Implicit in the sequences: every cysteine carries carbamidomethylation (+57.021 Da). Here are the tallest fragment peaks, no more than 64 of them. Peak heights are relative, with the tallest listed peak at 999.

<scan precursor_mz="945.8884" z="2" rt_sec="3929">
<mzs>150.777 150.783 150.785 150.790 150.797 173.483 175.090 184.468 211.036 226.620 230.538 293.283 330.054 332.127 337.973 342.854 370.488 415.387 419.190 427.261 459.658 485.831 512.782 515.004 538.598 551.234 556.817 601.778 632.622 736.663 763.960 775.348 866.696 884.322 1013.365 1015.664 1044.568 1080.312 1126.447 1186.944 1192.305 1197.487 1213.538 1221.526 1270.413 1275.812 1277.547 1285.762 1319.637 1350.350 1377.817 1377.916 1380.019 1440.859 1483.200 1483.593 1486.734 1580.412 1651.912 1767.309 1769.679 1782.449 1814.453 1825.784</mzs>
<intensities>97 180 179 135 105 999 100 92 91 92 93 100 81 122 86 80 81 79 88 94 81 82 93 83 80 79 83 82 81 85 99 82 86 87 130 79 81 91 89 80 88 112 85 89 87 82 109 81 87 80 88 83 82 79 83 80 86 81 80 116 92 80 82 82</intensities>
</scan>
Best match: AMEFAGSAIEGM[Oxidation]NM[Oxidation]DER (probable)
PTMs: oxidation on M12 and oxidation on M14
Molecular formula: C75H119N21O30S3
Monoisotopic mass: 1889.7594 Da
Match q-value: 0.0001
Organism: Chlamydomonas reinhardtii
Ions assigned:
  175.090 a2+
  332.127 b3+
  419.190 y3+
  884.322 y7+
  1013.365 y8+
  1126.447 y9+
  1197.487 y10+
  1277.547 y12-CH4SO+

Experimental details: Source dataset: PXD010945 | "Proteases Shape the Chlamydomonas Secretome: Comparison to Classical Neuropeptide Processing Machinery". The biological material was derived from Chlamydomonas reinhardtii. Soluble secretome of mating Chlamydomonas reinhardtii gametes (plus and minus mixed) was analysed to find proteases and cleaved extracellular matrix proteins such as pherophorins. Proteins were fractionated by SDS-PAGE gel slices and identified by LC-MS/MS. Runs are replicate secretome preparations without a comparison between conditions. Recorded for this sample: material: soluble secretome of mating gametes; extract: SDS-PAGE gel slice, tryptic digest. Proteolysis: trypsin. Tandem mass spectra were obtained on Orbitrap Fusion by means of HCD fragmentation.